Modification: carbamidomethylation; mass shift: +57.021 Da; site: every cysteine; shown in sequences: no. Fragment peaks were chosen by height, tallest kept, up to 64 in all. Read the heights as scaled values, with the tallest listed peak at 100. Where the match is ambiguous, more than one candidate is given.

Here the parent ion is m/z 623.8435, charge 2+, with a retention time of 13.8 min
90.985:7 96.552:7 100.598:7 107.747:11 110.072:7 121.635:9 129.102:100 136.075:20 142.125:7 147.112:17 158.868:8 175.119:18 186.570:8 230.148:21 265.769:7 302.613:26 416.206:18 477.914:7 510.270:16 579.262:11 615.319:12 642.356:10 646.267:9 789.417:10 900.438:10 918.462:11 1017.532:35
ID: TKVEFTGHSLK
Confidence: 99%
Molecular formula: C56H91N15O17 | Explained intensity: 54% | Backbone bonds with an ion: 6 of 10 | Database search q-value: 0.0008 | Organism: Aspergillus brasiliensis | Precursor neutral mass: 1245.672 Da | Residues whose order the peaks leave open: T1-K2, T6-H8, S9-L10
Identified fragments:
m/z 110.072: imm. H
m/z 129.102: y1-H2O
m/z 147.112: y1
m/z 230.148: b2
m/z 615.319: parent-NH3^2
m/z 642.356: y6
m/z 789.417: y7
m/z 900.438: b8
m/z 918.462: y8
m/z 1017.532: y9

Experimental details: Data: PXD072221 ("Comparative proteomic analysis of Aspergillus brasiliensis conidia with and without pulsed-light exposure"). This sample is of Aspergillus brasiliensis CBS 101740 origin. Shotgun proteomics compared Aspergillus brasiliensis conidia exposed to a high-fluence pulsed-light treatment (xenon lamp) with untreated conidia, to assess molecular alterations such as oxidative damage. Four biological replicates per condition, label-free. Proteolysis was carried out with trypsin. Which instrument? Q Exactive HF.